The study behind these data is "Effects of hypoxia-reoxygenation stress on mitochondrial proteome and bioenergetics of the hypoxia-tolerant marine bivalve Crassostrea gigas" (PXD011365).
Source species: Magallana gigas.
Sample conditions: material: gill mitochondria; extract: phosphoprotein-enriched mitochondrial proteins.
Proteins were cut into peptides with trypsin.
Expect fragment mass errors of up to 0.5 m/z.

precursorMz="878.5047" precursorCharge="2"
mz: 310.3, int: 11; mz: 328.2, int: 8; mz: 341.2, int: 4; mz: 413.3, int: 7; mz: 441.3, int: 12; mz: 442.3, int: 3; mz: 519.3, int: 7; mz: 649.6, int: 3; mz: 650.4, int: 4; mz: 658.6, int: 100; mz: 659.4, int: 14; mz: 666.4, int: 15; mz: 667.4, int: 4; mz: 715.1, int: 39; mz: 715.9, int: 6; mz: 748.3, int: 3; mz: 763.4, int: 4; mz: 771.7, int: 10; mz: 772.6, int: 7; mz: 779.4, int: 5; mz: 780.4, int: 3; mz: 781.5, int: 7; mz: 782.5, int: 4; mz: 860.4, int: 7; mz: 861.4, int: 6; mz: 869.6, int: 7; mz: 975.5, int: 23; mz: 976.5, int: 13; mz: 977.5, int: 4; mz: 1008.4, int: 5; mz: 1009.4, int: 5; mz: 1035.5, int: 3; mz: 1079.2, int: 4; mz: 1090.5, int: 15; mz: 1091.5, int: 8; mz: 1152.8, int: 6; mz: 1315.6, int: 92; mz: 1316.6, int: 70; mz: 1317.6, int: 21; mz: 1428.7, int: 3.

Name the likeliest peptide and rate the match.
ITILPQDPVIFSGSLR, 95% or LTILPQDPVLFSGSLR, 5%
The I/L forms fit the peaks equally well.

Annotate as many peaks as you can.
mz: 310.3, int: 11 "b3-H2O"; mz: 328.2, int: 8 "b3"; mz: 341.2, int: 4 "?"; mz: 413.3, int: 7 "a4"; mz: 441.3, int: 12 "b4"; mz: 442.3, int: 3 "b4 13C"; mz: 519.3, int: 7 "y5"; mz: 649.6, int: 3 "?"; mz: 650.4, int: 4 "?"; mz: 658.6, int: 100 "y12^2+"; mz: 659.4, int: 14 "?"; mz: 666.4, int: 15 "y6 or b6"; mz: 667.4, int: 4 "?"; mz: 715.1, int: 39 "y13^2+"; mz: 715.9, int: 6 "?"; mz: 748.3, int: 3 "?"; mz: 763.4, int: 4 "b7-H2O"; mz: 771.7, int: 10 "y14^2+"; mz: 772.6, int: 7 "?"; mz: 779.4, int: 5 "y7"; mz: 780.4, int: 3 "y7 13C"; mz: 781.5, int: 7 "b7"; mz: 782.5, int: 4 "b7 13C"; mz: 860.4, int: 7 "?"; mz: 861.4, int: 6 "?"; mz: 869.6, int: 7 "prec-H2O^2+"; mz: 975.5, int: 23 "y9"; mz: 976.5, int: 13 "y9 13C"; mz: 977.5, int: 4 "?"; mz: 1008.4, int: 5 "?"; mz: 1009.4, int: 5 "?"; mz: 1035.5, int: 3 "?"; mz: 1079.2, int: 4 "?"; mz: 1090.5, int: 15 "y10"; mz: 1091.5, int: 8 "y10 13C"; mz: 1152.8, int: 6 "?"; mz: 1315.6, int: 92 "y12"; mz: 1316.6, int: 70 "y12 13C"; mz: 1317.6, int: 21 "?"; mz: 1428.7, int: 3 "y13".

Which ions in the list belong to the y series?
y5, y7, y9, y10, y12, y13 and y14.

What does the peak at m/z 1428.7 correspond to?
Identity of m/z 1428.7: y13 - the last 13 residues (LPQDPVIFSGSLR), charge 1+.

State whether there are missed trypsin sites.
Zero.